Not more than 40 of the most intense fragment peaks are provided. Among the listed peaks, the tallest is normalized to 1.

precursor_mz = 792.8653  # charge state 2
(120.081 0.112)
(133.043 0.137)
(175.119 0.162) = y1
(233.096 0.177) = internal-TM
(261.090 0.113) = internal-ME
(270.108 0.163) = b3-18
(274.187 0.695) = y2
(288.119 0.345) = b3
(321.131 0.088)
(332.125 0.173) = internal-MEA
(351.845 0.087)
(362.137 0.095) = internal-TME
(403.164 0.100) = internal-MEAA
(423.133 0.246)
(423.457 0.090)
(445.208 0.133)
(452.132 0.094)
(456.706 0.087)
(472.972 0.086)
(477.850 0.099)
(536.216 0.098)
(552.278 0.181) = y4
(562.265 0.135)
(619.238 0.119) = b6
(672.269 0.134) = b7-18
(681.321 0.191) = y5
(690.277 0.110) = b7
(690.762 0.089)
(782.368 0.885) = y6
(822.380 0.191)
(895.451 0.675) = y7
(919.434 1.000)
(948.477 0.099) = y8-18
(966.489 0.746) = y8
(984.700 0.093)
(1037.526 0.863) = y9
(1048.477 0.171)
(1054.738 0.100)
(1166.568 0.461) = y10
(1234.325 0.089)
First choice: ADTMEAALTEYDVR [99%]
Mass error: +1.5 ppm | Intensity explained: 67% | Backbone bonds with an ion: 10 of 13 | Source protein: Glycine--tRNA ligase (CHLRE_05g233800v5, A0A2K3DRT1) | Species: Chlamydomonas reinhardtii | Neutral mass: 1583.716 Da

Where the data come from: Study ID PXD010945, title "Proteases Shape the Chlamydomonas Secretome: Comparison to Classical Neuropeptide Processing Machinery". Origin (species): Chlamydomonas reinhardtii. Sample details: material: soluble secretome of mating gametes; extract: SDS-PAGE gel slice, tryptic digest. Protein digestion was performed with trypsin. The peptides were measured on Orbitrap Fusion.